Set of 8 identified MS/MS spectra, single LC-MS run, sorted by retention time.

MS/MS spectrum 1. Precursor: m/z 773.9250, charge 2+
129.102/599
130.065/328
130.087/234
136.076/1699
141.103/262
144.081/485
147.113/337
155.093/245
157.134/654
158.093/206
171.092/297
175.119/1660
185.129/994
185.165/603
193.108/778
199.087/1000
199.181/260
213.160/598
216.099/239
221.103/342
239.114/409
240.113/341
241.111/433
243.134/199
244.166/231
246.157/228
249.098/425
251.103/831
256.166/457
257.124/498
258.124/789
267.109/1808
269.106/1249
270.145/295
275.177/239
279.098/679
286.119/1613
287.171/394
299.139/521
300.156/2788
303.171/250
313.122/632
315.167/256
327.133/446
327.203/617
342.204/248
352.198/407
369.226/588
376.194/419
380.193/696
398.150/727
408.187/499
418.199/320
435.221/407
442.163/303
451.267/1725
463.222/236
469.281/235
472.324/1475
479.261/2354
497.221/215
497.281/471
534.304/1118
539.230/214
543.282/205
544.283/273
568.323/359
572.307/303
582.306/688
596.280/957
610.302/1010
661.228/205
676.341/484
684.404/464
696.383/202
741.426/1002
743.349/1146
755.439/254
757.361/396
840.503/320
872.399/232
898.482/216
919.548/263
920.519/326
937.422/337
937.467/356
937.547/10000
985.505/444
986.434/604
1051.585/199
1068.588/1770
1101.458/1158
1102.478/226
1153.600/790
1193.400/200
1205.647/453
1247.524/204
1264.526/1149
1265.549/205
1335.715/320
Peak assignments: [(158.093, "y1-NH3"), (175.119, "y1"), (185.165, "a2"), (213.160, "b2"), (300.156, "int(DAI)"), (342.204, "b3"), (380.193, "int(LEH)"), (398.150, "int(EHM)"), (451.267, "a4"), (469.281, "y9++"), (472.324, "y4"), (479.261, "b4"), (582.306, "a5"), (610.302, "b5"), (684.404, "y6"), (741.426, "y7"), (920.519, "y9-NH3"), (937.547, "y9"), (1068.588, "y10"), (1205.647, "y11")]
Candidate: VLEHMPVGPDAILR 0.99
Bonds covered: 8 of 13

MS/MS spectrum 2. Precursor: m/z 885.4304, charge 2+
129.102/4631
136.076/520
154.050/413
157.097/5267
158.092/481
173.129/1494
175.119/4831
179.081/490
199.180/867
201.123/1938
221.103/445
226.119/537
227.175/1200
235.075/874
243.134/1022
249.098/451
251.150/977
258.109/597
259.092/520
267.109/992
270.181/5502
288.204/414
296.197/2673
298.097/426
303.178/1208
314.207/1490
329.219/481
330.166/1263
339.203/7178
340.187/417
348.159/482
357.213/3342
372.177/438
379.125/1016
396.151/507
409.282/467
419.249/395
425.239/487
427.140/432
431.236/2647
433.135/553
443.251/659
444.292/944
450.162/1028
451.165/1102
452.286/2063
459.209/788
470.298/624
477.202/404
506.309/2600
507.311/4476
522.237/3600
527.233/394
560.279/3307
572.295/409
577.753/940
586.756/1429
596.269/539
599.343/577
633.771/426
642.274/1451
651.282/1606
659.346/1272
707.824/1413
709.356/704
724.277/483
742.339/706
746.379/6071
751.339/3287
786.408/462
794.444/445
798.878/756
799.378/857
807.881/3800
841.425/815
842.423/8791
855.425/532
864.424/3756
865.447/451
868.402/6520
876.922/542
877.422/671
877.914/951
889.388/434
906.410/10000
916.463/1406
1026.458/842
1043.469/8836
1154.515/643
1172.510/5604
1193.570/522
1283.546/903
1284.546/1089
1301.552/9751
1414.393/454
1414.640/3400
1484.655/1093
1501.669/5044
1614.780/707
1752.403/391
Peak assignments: [(158.092, "y1-NH3"), (173.129, "int(LS-CO)"), (175.119, "y1"), (201.123, "int(LS)"), (243.134, "int(IE)"), (249.098, "int(EH-H2O)"), (258.109, "int(EQ)"), (259.092, "int(EE)"), (267.109, "int(EH)"), (296.197, "int(LSI-H2O)"), (298.097, "int(HC(cam))"), (303.178, "y2"), (314.207, "int(LSI)"), (330.166, "int(SIE)"), (372.177, "int(IEE)"), (396.151, "int(EEH)"), (427.140, "int(EHC(cam))"), (431.236, "y3"), (443.251, "int(LSIE)"), (459.209, "int(SIEE)"), (522.237, "y8++"), (560.279, "y4"), (577.753, "y9-H2O++"), (586.756, "y9++"), (642.274, "y10-H2O++"), (651.282, "y10++"), (659.346, "y5"), (707.824, "y11++"), (742.339, "y12-H2O++"), (746.379, "y6"), (751.339, "y12++"), (798.878, "y13-H2O++"), (799.378, "y13-H2O++ isotope"), (807.881, "y13++"), (876.922, "precursor-NH3++"), (877.422, "precursor-NH3++ isotope"), (889.388, "y7-NH3"), (906.410, "y7"), (1043.469, "y8"), (1172.510, "y9"), (1283.546, "y10-H2O"), (1284.546, "y10-H2O isotope"), (1301.552, "y10"), (1414.640, "y11"), (1484.655, "y12-NH3"), (1501.669, "y12")]
Candidate: (ac)-ILSIEEHC(cam)SVEQQR 0.99
Bonds covered: 13 of 13

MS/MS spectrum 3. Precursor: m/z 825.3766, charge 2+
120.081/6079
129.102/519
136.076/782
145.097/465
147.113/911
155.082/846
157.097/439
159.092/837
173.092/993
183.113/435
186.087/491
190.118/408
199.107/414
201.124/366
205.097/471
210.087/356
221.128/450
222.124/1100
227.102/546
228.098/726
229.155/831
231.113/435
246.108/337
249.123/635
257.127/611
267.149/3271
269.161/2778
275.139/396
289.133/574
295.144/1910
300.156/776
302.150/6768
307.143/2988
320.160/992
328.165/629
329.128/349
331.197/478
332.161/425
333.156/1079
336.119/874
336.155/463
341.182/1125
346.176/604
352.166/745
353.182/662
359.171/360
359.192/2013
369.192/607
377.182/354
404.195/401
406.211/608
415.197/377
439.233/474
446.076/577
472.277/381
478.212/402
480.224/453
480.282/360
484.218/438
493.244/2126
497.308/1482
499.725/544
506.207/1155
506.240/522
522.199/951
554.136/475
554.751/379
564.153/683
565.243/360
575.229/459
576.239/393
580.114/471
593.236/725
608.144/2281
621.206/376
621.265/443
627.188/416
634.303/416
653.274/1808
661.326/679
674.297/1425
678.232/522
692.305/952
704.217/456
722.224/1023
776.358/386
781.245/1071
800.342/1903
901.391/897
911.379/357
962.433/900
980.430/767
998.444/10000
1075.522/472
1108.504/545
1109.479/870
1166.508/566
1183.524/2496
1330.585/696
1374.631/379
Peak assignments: [(120.081, "immonium F"), (129.102, "y1-H2O"), (145.097, "a2"), (147.113, "y1"), (155.082, "b2-H2O"), (173.092, "b2"), (186.087, "int(GQ)"), (199.107, "int(PT)"), (205.097, "int(FG)"), (221.128, "int(TF-CO)"), (231.113, "int(TF-H2O)"), (249.123, "int(TF)"), (267.149, "int(FF-CO)"), (289.133, "y2-H2O"), (295.144, "int(FF)"), (302.150, "b3-H2O"), (307.143, "y2"), (320.160, "b3"), (328.165, "int(PTF-H2O)"), (333.156, "int(FGQ)"), (346.176, "int(PTF)"), (352.166, "int(FFG)"), (406.211, "y3"), (480.224, "int(FFGQ)"), (493.244, "y4"), (499.725, "y8++"), (506.207, "int(PTFC(cam))"), (506.240, "b5-H2O"), (554.751, "y9-H2O++"), (593.236, "int(PTFC(cam)S)"), (634.303, "b6-H2O"), (653.274, "y5"), (692.305, "int(PTFC(cam)SV)"), (800.342, "y6"), (901.391, "y7"), (980.430, "y8-H2O"), (998.444, "y8"), (1109.479, "y9-NH3"), (1183.524, "y10"), (1330.585, "y11")]
Candidate: ATFFGQPTFC(cam)SVC(cam)K 0.99
Bonds covered: 11 of 13

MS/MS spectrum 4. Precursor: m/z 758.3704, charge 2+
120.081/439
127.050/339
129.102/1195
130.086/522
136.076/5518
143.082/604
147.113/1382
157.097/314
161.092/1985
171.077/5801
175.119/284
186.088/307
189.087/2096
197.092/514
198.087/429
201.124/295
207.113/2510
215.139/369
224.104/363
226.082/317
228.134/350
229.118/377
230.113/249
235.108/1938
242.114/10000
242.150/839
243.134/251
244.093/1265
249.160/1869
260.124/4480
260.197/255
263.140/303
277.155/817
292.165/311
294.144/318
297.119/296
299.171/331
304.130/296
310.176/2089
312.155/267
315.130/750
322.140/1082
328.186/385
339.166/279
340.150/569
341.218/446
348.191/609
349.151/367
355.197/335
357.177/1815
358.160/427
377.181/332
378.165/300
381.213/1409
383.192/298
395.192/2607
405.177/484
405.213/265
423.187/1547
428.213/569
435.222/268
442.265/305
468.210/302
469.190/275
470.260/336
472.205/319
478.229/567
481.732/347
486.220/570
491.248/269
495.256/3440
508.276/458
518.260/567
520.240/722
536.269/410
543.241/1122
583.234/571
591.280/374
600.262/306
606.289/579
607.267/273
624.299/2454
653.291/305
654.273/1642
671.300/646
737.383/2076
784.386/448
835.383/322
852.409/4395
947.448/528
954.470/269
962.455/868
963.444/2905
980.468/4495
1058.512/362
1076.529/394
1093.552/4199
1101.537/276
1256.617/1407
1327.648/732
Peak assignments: [(129.102, "y1-H2O"), (130.086, "y1-NH3"), (136.076, "immonium Y"), (147.113, "y1"), (161.092, "a2"), (171.077, "b2-H2O"), (186.088, "int(NA)"), (189.087, "b2"), (201.124, "int(DI-CO)"), (207.113, "int(AY-CO)"), (215.139, "int(IE-CO)"), (229.118, "int(DI)"), (235.108, "int(AY)"), (242.114, "b3-H2O"), (242.150, "int(LQ)"), (243.134, "int(IE)"), (244.093, "int(QD)"), (249.160, "int(YL-CO)"), (260.124, "b3"), (277.155, "int(YL)"), (292.165, "y2-H2O"), (297.119, "int(ENA-H2O)"), (304.130, "int(SAY-H2O)"), (310.176, "y2"), (315.130, "int(ENA)"), (322.140, "int(SAY)"), (340.150, "int(DIE-H2O)"), (348.191, "int(AYL)"), (349.151, "int(NAY)"), (357.177, "int(LQD)"), (358.160, "int(DIE)"), (381.213, "y3"), (395.192, "a4"), (405.177, "b4-H2O"), (405.213, "int(YLQ)"), (423.187, "b4"), (428.213, "int(IENA)"), (435.222, "int(SAYL)"), (470.260, "int(LQDI)"), (472.205, "int(DIEN)"), (478.229, "y4-NH3"), (481.732, "y8-H2O++"), (486.220, "int(QDIE)"), (495.256, "y4"), (508.276, "a5"), (518.260, "b5-H2O"), (520.240, "int(YLQD)"), (536.269, "b5"), (606.289, "y5-H2O"), (607.267, "y5-NH3"), (624.299, "y5"), (737.383, "y6"), (835.383, "y7-NH3"), (852.409, "y7"), (962.455, "y8-H2O"), (963.444, "y8-NH3"), (980.468, "y8"), (1076.529, "y9-NH3"), (1093.552, "y9"), (1256.617, "y10"), (1327.648, "y11")]
Candidate: TSAYLQDIENAYK 0.99
Bonds covered: 11 of 12

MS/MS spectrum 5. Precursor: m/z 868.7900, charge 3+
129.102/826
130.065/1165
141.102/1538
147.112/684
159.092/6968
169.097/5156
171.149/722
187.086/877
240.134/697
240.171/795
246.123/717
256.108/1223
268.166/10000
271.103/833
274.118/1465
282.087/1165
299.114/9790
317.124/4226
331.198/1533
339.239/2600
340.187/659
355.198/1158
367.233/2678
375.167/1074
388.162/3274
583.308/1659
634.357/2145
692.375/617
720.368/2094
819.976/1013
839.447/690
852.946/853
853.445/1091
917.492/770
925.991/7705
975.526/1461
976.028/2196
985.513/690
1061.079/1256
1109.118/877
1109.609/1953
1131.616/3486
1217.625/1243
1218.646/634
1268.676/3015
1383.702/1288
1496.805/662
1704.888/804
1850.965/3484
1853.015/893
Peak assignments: [(129.102, "y1-H2O"), (141.102, "int(AP-CO)"), (147.112, "y1"), (159.092, "immonium W"), (169.097, "int(AP)"), (240.134, "int(APA)"), (268.166, "int(PAV)"), (299.114, "b2-H2O"), (317.124, "b2"), (355.198, "int(PGSL)"), (367.233, "int(PAVV)"), (375.167, "int(PNY)"), (388.162, "b3"), (583.308, "int(PGSLID)"), (634.357, "y5"), (925.991, "y17++"), (975.526, "y18++"), (976.028, "y18++ isotope"), (1131.616, "y10"), (1268.676, "y11"), (1383.702, "y12"), (1850.965, "y17")]
Candidate: (carb)-SWAPAVVPGSLIDHPSGQKPNYIK 0.90
Bonds covered: 9 of 23

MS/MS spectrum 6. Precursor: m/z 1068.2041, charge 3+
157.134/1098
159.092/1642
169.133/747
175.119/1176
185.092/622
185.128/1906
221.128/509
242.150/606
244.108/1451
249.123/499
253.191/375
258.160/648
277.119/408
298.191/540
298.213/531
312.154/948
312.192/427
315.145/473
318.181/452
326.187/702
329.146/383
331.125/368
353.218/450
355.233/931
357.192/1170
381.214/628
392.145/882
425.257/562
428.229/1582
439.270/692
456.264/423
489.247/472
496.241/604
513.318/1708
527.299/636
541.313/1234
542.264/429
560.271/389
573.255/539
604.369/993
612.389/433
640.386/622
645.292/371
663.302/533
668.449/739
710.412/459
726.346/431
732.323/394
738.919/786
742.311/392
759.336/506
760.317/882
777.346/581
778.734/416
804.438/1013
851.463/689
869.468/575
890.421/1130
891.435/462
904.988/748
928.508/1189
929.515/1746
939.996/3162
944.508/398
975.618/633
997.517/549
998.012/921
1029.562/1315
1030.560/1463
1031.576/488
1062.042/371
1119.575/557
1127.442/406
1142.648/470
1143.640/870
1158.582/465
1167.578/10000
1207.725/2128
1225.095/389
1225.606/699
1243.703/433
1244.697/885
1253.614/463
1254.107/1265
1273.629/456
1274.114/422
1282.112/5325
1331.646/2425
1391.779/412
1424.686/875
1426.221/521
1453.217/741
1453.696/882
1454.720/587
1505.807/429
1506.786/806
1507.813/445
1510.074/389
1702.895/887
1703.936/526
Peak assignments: [(157.134, "a2"), (159.092, "immonium W"), (175.119, "y1"), (185.128, "b2"), (244.108, "int(GW)"), (298.213, "b3"), (329.146, "int(VGGD)"), (331.125, "int(DSQ)"), (355.233, "b4"), (357.192, "int(LGW)"), (456.264, "int(LGWV)"), (513.318, "a5"), (541.313, "b5"), (604.369, "y11++"), (612.389, "a6"), (640.386, "b6"), (668.449, "y6"), (710.412, "y13++"), (738.919, "y14++"), (804.438, "y15++"), (939.996, "y18++"), (975.618, "y9-NH3"), (997.517, "y19++"), (998.012, "y19++ isotope"), (1062.042, "y20++"), (1158.582, "y22-H2O++"), (1167.578, "y22++"), (1207.725, "y11"), (1225.095, "y23++"), (1225.606, "y23++ isotope"), (1253.614, "y24++"), (1254.107, "y24++ isotope"), (1282.112, "y25++"), (1331.646, "y26++"), (1424.686, "y27++"), (1453.217, "y28++")]
Candidate: ALLGWVGGDPNEDAAEMGPDSQPARPGLLLR 0.99
Bonds covered: 17 of 30

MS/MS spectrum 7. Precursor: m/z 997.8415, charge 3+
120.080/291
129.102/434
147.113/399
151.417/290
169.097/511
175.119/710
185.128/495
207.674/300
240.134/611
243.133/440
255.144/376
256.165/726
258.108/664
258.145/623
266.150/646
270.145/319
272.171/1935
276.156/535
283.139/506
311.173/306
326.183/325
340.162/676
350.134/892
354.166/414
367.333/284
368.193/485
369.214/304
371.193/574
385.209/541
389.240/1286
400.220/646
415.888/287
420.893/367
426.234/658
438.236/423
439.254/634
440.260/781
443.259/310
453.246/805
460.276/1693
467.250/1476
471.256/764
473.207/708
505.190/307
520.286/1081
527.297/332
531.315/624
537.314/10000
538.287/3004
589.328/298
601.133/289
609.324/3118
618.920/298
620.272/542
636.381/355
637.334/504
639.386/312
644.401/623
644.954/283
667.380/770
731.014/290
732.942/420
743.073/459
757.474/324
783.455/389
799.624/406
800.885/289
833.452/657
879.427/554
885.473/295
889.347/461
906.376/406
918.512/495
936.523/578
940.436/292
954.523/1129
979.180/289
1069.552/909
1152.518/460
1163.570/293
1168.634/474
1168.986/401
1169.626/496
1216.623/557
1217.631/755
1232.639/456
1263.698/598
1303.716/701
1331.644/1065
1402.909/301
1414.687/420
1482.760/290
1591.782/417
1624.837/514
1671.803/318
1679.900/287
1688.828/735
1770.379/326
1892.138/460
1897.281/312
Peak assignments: [(120.080, "immonium F"), (175.119, "y1"), (240.134, "int(AAP)"), (255.144, "y2-NH3"), (258.145, "int(GLS)"), (266.150, "int(PPA)"), (270.145, "int(PTA)"), (272.171, "y2"), (311.173, "b4-H2O"), (326.183, "y3-NH3"), (368.193, "int(PAAGA)"), (369.214, "int(VPTA)"), (400.220, "b5"), (438.236, "int(PTAPA)"), (440.260, "y4"), (453.246, "b6-H2O"), (471.256, "b6"), (473.207, "int(PLM(ox)D)"), (520.286, "y5-NH3"), (537.314, "y5"), (636.381, "y6"), (639.386, "a8"), (667.380, "b8"), (783.455, "y7"), (918.512, "b11-H2O"), (936.523, "b11"), (1069.552, "y10"), (1216.623, "y11"), (1217.631, "y11 isotope"), (1232.639, "b15"), (1303.716, "b16"), (1331.644, "y12"), (1414.687, "y13-CH4SO"), (1591.782, "y14"), (1671.803, "y15-NH3"), (1688.828, "y15")]
Candidate: AGLSAAPVPTAPAAGAPLM(ox)DFGNDFVPPAPR 0.99
Bonds covered: 16 of 30

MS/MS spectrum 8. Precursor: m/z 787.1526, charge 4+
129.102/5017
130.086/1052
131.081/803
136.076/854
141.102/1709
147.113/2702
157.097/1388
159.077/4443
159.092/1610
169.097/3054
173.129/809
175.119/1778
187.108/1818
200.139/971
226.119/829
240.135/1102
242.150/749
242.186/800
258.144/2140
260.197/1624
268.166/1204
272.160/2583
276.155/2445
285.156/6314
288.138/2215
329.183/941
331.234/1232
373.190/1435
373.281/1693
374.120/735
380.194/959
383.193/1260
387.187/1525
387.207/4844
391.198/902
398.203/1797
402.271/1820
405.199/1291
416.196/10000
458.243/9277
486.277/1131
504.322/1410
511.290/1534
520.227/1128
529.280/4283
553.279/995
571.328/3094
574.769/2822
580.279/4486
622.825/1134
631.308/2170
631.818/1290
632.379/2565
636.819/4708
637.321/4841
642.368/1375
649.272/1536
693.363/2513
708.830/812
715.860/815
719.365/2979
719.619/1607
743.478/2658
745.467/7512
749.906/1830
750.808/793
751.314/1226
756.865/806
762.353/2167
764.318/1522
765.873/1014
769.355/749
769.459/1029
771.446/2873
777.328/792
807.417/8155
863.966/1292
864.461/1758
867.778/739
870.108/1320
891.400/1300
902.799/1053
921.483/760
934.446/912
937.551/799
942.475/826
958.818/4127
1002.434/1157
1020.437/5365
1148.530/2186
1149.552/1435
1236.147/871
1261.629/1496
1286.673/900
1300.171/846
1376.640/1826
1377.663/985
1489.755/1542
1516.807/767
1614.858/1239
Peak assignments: [(129.102, "y1-H2O"), (130.086, "y1-NH3"), (131.081, "a2"), (147.113, "y1"), (159.077, "b2"), (258.144, "y2-H2O"), (268.166, "int(GLP)"), (272.160, "b3"), (276.155, "y2"), (374.120, "int(EDE)"), (383.193, "int(PAVD)"), (387.187, "y3-H2O"), (405.199, "y3"), (520.227, "y4"), (574.769, "y9++"), (631.308, "y10++"), (649.272, "y5"), (715.860, "b13++"), (719.365, "y24++++"), (719.619, "y24++++ isotope"), (762.353, "y6"), (891.400, "y7"), (902.799, "y22+++"), (958.818, "y24+++"), (1002.434, "y8-H2O"), (1020.437, "y8"), (1148.530, "y9"), (1261.629, "y10"), (1376.640, "y11"), (1489.755, "y12")]
Candidate: TGLPAVDEHREPQLLLDIKEEIEDEEK 0.99
Bonds covered: 16 of 26

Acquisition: Material from Homo sapiens was analysed. Sample details: clinical group: histologically normal; time: adult; material: monocytes; extract: basic reversed-phase peptide fractionation; method: basic reversed-phase fractionation, LTQ Orbitrap Elite; fraction: 16. Method used for fragmentation: HCD.